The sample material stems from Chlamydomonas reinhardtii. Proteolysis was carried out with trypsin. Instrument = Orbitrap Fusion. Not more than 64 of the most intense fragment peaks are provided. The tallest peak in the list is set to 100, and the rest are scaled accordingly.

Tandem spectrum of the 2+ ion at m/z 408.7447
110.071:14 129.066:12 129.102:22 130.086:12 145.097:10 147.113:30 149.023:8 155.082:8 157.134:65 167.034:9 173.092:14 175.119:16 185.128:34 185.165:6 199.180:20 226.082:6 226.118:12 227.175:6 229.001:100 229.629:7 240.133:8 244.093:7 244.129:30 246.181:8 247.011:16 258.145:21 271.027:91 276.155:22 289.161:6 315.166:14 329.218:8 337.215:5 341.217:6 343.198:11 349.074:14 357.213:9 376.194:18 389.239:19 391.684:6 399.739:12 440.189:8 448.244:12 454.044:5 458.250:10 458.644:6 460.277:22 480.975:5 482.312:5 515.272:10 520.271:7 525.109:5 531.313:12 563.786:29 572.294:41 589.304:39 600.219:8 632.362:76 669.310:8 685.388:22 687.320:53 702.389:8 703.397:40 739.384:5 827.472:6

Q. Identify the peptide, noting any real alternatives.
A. LATAAIEK (very high)

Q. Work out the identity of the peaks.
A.
129.102 → y1-H2O
130.086 → y1-NH3
147.113 → y1
157.134 → a2
185.128 → b2
226.118 → internal ATA-H2O
244.129 → internal ATA
258.145 → y2-H2O
276.155 → y2
315.166 → internal ATAA
329.218 → a4
343.198 → y7-H2O(2+)
357.213 → b4
389.239 → y3
399.739 → prec-H2O(2+)
460.277 → y4
531.313 → y5
632.362 → y6
685.388 → y7-H2O
703.397 → y7